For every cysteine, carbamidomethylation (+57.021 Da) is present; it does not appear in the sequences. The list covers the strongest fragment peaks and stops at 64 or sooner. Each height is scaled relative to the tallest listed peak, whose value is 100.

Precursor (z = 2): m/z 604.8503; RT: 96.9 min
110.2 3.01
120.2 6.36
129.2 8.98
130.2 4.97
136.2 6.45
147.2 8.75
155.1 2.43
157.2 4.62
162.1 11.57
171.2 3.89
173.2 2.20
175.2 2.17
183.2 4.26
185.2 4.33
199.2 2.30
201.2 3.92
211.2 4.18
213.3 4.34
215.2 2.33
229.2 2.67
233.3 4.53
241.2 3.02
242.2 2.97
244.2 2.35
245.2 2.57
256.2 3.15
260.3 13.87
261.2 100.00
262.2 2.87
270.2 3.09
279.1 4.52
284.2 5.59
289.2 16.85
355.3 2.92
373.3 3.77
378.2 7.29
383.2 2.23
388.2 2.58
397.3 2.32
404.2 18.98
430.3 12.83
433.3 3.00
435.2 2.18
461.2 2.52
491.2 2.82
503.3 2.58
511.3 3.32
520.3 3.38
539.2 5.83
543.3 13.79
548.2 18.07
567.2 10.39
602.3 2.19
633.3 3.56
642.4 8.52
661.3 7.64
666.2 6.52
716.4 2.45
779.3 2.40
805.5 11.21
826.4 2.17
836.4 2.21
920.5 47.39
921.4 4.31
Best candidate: [Delta:H(2)C(2)]-YVDYVLGILK
Conf.: 45%
Other possibilities: [Delta:H(2)C(2)]-YVDYVLGIIK, probability 45%; other, probability 10%
Observed mass: 1207.686 Da
Marked peaks (top candidate):
| m/z | ion |
|---|---|
| 129.2 | y(1)-H2O+ |
| 136.2 | immonium Y |
| 147.2 | y(1)+ |
| 162.1 | a(1)+ |
| 260.3 | y(2)+ |
| 261.2 | a(2)+ |
| 289.2 | b(2)+ |
| 355.3 | y(3)-H2O+ |
| 373.3 | y(3)+ |
| 404.2 | b(3)+ |
| 430.3 | y(4)+ |
| 539.2 | a(4)+ |
| 543.3 | y(5)+ |
| 567.2 | b(4)+ |
| 642.4 | y(6)+ |
| 666.2 | b(5)+ |
| 779.3 | b(6)+ |
| 805.5 | y(7)+ |
| 836.4 | b(7)+ |
| 920.5 | y(8)+ |
| 921.4 | y(8)+ isotope |

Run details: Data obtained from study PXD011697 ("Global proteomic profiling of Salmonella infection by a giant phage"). The sample was taken from Salmonella phage SPN3US. Sample details: material: cells; medium: M9CA medium with glucose. The peptides come from proteins digested with trypsin. The peptides were measured on Orbitrap Fusion Lumos. Low-resolution MS/MS; allow 0.5 m/z on fragment masses.